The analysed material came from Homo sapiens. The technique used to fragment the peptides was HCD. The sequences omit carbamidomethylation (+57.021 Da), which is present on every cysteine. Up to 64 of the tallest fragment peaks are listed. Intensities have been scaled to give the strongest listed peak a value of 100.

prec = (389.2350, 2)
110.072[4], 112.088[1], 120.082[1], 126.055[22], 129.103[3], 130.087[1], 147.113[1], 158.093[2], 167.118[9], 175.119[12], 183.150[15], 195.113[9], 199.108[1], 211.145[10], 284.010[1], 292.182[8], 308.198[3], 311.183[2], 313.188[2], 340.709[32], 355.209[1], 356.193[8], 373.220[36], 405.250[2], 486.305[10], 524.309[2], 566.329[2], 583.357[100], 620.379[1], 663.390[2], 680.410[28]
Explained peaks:
| m/z | ion |
|---|---|
| 175.119 | y1+ +R |
| 373.220 | y3+ +PT |
| 486.305 | y4+ +L |
| 583.357 | y5+ +P |
| 292.182 | y5++ |
| 680.410 | y6+ +P |
| 340.709 | y6++ |
| 195.113 | b2+ +PP |
| 405.250 | b4+ +PL |
| 158.093 | y1-NH3+ |
| 355.209 | y3-H2O+ |
| 356.193 | y3-NH3+ |
| 566.329 | y5-NH3+ |
| 663.390 | y6-NH3+ |
| 167.118 | a2+ |
| 183.150 | int(PL-CO) |
| 199.108 | int(PT) |
| 211.145 | int(PL) |
| 308.198 | int(PPL) |
| 112.088 | R-NH3 immonium |
What it could be:
  PPPLPTR [0.99]
Calculated monoisotopic mass: 776.4545 Da | Precursor error: +1.3 ppm | Matched intensity: 87% | Precursor neutral mass: 776.455 Da